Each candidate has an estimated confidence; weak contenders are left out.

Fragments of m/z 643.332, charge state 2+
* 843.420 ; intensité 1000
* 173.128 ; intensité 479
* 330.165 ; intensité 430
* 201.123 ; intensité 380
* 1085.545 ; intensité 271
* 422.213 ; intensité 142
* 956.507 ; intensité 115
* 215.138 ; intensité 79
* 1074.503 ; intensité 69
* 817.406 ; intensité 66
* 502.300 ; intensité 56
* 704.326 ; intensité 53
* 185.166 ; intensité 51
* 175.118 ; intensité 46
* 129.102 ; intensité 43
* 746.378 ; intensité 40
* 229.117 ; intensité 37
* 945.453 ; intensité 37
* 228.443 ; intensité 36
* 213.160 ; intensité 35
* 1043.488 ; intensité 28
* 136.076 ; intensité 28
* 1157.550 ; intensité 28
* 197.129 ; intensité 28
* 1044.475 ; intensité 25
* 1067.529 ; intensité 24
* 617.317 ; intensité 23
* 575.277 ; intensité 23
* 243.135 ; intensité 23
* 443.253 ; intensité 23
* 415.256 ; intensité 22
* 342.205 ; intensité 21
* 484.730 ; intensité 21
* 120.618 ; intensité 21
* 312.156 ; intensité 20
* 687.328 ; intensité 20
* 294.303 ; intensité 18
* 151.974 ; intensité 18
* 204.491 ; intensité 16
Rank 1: TVEIPEDEVVR
Match probability: 99%
Modifications: none
Chemical formula: C55H92N14O21
Explained intensity: 81%
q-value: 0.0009
Taxon: Rattus norvegicus
Observed mass: 1284.649 Da
Stretches of unproven order: T1-V2, P5-D7, E8-V10
Ions assigned: a2 = 173.128; y1 = 175.118; b2 = 201.123; int(EI-CO) = 215.138; int(VE) = 229.117; int(EI) = 243.135; b3-H2O = 312.156; b3 = 330.165; a4 = 415.256; y7 2+ = 422.213; b4 = 443.253; y4 = 502.300; y7 = 843.420; y8 = 956.507; y9-H2O = 1067.529; y9 = 1085.545

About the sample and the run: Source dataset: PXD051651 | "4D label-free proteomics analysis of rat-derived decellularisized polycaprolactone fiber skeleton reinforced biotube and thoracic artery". Sample: Rattus norvegicus. Conditions of this sample: material: decellularized polycaprolactone fiber reinforced biotube. Digestion enzyme: trypsin. The instrument was Orbitrap Fusion, and the fragmentation method was HCD.